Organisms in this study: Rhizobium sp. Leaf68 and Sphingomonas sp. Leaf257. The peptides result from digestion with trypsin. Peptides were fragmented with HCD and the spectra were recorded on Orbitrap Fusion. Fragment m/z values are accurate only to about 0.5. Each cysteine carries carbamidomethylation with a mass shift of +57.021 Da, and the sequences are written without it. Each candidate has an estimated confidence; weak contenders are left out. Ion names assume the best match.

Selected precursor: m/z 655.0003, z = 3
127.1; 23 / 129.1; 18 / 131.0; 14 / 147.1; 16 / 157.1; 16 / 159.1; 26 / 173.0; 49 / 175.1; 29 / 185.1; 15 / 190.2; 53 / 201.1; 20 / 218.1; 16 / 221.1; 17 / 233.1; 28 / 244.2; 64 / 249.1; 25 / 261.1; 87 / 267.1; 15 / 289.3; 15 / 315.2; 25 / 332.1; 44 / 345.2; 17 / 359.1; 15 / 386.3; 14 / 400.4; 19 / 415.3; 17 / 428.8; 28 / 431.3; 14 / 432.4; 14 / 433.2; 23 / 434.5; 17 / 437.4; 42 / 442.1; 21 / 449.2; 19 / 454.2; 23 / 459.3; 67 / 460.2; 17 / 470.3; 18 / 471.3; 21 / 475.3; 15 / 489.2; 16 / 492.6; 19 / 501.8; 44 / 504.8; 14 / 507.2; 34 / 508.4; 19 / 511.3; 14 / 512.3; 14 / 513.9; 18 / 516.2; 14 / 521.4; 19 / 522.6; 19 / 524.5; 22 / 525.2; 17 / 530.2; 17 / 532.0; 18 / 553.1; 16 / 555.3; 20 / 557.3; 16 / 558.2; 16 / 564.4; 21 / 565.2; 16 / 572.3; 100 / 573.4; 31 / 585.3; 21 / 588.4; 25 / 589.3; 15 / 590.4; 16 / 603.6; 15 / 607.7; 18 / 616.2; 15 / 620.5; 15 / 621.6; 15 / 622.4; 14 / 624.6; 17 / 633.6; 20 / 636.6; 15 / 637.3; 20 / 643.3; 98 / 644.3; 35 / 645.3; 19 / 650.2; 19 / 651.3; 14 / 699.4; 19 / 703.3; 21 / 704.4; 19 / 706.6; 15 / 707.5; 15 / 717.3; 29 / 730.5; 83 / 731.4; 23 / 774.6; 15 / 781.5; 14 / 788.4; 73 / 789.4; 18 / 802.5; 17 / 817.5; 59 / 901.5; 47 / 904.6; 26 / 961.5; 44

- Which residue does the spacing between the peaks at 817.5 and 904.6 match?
  Between the peaks lies a gap of 87.1, matching serine (S), for which the residue mass is 87.0.

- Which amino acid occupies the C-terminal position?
  Arginine, i.e. R.

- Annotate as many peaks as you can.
  175.1 y1
345.2 y3
459.3 y4
643.3 y6
730.5 y7
817.5 y8
904.6 y9
961.5 y10
532.0 y11^2
588.4 y12^2
159.1 b2
788.4 b8
901.5 b9
501.8 b10^2
555.3 b6-17 or y5-17
572.3 y5 or b6
460.2 y4+i
644.3 y6+i
731.4 y7+i
789.4 b8+i

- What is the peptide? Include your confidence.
  #1 ASAGRETDLTGSSSAINGIR, probability 99%

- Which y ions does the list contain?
  y1, y3, y4, y6, y7, y8, y9, y10, y11 and y12.

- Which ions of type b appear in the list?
  b2, b8, b9 and b10.

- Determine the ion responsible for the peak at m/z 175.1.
  The identity of the m/z 175.1 peak is y1: the last residue (R), charge 1+.

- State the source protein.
  ATPase AAA (SB4_00495, A0A147J3D0, Sphingomonas sanguinis), residues 134 to 153 (other genes whose proteins hold it: 2).